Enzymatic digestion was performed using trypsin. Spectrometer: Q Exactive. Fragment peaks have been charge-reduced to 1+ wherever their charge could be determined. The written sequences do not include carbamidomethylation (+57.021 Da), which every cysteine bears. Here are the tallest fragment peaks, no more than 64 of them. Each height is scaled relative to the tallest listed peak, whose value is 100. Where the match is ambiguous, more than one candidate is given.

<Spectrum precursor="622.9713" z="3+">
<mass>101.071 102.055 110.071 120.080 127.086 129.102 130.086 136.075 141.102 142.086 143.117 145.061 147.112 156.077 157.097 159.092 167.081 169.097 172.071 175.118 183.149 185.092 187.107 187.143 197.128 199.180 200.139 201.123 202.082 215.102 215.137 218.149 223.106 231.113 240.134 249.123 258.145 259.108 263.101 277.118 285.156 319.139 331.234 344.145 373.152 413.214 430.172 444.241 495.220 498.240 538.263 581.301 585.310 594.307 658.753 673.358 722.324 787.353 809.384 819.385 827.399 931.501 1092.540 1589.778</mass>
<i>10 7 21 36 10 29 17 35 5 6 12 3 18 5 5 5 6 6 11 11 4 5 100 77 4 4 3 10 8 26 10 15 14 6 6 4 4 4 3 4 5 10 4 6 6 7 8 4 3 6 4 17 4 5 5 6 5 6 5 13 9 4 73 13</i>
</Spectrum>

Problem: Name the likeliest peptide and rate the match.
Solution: DVEFNGIPSVNNPAHEK
Probability correct: 99%

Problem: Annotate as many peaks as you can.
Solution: 102.055 [imm. E] | 110.071 [imm. H] | 120.080 [imm. F] | 129.102 [y1-H2O] | 130.086 [y1-NH3] | 141.102 [int. PA-CO] | 147.112 [y1] | 157.097 [int. PS-CO] | 167.081 [int. PS-H2O] | 169.097 [int. PA] | 172.071 [int. NG] | 185.092 [int. PS] | 187.107 [a2] | 215.102 [b2] | 249.123 [int. EF-CO] | 258.145 [y2-H2O] | 259.108 [int. EF-H2O] | 277.118 [int. EF] | 285.156 [int. NGI] | 319.139 [int. FNG] | 344.145 [b3] | 413.214 [y3] | 538.263 [y10-NH3^2+] | 581.301 [y5] | 594.307 [y11-H2O^2+] | 809.384 [y7] | 1092.540 [y10]

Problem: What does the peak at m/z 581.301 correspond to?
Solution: Peak m/z 581.301 -> y5: the last 5 residues (PAHEK), charge 1+.

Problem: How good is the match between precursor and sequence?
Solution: Theory gives m/z 622.9709; the error is then +0.7 ppm.

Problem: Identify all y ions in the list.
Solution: y1, y3, y5, y7 and y10.